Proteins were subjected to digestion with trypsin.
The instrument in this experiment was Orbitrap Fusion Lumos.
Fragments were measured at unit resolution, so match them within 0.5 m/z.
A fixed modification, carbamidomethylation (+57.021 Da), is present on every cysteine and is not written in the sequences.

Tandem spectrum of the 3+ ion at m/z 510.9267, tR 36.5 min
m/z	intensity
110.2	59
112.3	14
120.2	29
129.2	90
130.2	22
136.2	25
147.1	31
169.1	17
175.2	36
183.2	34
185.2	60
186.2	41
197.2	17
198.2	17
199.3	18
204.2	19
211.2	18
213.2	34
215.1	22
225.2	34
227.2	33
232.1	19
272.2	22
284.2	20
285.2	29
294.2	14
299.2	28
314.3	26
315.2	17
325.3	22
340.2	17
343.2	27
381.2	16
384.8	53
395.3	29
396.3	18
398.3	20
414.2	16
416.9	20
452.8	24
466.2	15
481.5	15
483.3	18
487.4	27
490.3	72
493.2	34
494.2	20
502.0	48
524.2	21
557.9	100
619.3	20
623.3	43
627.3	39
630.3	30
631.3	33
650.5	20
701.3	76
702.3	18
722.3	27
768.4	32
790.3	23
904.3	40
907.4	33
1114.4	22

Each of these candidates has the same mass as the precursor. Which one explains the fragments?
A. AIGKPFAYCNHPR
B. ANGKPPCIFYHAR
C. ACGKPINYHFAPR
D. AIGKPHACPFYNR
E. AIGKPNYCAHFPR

C
Ion matches (b and y): 6 for A, 4 for B, 17 for C, 2 for D and 9 for E.

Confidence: confident
What each peak is: 110.2 is immonium H, 120.2 is immonium F, 136.2 is immonium Y, 175.2 is y1, 204.2 is a2, 232.1 is b2, 272.2 is y2, 314.3 is b6(2+) or y5(2+), 325.3 is y3-18, 340.2 is y8(3+), 343.2 is y3, 452.8 is y7(2+) or b8(2+), 487.4 is y12(3+), 490.3 is y4, 557.9 is y9(2+), 627.3 is y5 or b6, 630.3 is b11(2+), 650.5 is y11(2+), 790.3 is y6, 904.3 is y7 or b8, 1114.4 is y9